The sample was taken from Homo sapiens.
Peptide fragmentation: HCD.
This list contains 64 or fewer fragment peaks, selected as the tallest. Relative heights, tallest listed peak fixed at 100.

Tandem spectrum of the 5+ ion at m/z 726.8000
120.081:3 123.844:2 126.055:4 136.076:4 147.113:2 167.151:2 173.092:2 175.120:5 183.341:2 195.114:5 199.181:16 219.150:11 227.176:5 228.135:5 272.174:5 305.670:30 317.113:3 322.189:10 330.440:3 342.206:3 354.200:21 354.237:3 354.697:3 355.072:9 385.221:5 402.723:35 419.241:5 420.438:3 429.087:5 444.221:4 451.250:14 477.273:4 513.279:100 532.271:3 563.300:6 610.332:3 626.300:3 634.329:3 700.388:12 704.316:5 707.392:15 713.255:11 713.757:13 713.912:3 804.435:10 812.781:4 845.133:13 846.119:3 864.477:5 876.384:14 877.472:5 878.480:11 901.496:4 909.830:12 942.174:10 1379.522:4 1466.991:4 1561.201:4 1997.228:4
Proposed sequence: WTELPPPFQSPARPVTDKVSLQRPPPPPKLPR at M+1
Reliability: 25%
Alternatives: WTELPPPFQ(deam)SPARPVTDKVSLQRPPPPPKLPR (15%); WTELPPPFQSPARPVTDKVSLQ(deam)RPPPPPKLPR (15%)
What each peak is (top candidate):
m/z 120.081: imm F
m/z 175.120: y1
m/z 272.174: y2
m/z 354.237: y6++